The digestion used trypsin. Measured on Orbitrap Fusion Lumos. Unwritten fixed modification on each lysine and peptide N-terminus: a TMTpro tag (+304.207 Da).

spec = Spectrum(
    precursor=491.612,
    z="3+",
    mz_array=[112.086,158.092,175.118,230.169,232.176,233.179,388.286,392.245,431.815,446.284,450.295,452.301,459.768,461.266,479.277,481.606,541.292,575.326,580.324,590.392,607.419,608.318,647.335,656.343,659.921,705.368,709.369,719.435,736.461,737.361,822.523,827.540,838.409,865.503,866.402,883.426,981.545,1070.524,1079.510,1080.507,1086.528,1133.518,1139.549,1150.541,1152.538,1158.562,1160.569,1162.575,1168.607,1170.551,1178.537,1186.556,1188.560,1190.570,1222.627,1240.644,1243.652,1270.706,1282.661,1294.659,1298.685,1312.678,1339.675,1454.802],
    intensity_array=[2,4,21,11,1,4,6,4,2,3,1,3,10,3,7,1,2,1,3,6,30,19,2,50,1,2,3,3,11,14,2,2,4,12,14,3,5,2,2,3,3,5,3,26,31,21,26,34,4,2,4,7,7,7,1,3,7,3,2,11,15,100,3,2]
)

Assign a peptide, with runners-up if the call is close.
SSEEEKR - 0.99

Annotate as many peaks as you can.
112.09	imm. R-17
158.09	y1-17
175.12	y1
392.25	b1
461.27	b2-18
479.28	b2
541.29	y6(2+)
580.32	a3
590.39	y2-17
607.42	y2
608.32	b3
709.37	a4
719.44	y3-17
736.46	y3
737.36	b4
838.41	a5
865.50	y4
866.40	b5

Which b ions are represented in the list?
b1, b2, b3, b4 and b5.

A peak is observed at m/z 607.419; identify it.
Identity of m/z 607.419: y2 - the last 2 residues (KR), charge 1+.